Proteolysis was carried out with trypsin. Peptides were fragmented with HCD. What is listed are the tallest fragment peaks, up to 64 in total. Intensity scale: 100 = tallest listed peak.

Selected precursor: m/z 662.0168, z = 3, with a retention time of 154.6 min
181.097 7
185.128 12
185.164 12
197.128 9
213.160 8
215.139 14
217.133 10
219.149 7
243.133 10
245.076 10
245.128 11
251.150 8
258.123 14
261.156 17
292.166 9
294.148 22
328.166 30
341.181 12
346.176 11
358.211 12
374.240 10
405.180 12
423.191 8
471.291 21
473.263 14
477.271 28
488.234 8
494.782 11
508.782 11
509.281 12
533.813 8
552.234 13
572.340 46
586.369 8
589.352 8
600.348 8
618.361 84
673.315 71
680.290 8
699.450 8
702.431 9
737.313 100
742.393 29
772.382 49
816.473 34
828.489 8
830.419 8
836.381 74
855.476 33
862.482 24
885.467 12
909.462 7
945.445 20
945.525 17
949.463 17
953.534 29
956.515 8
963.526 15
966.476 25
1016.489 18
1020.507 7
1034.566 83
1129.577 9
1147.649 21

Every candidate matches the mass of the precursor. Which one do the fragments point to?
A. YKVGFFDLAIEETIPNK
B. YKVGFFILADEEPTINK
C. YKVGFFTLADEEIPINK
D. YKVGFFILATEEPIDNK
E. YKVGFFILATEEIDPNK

B, i.e. YKVGFFILADEEPTINK. Matched b and y fragment ions: 7 for A, 10 for B, 6 for C, 7 for D and 8 for E.

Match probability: 0.98
Fragment matches:
261.156 y2+
292.166 b2+
374.240 y3+
572.340 y5+
742.393 b6+
830.419 y7+
855.476 b7+
945.445 y8+
1016.489 y9+
1129.577 y10+
Apparently also in the isolation window: KSALAFPFTAIVGQEEM(ox)K, charge 3, m/z 661.68; its peaks: y2+ 294.148, y3+ 423.191, b5+ 471.291, y4+ 552.234, b6+ 618.361, y5+ 680.290, y6+ 737.313, y7+ 836.381, b8+ 862.482, y8+ 949.463, b9+ 963.526, y9+ 1020.507, b10+ 1034.566, b11+ 1147.649